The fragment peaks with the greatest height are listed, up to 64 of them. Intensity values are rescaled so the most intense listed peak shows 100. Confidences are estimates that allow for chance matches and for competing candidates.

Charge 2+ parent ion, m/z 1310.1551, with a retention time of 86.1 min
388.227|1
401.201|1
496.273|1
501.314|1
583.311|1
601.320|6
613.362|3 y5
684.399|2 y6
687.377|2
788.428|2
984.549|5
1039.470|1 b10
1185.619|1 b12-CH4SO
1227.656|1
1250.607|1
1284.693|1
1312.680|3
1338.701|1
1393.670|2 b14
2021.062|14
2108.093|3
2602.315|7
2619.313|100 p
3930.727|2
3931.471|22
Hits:
#1 LLSGFM(+15.99)ADTSPLGSPPNSFAPLVER 60%

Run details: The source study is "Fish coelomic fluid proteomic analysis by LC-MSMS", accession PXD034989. Digestion of the proteins employed trypsin. Instrument = timsTOF Pro.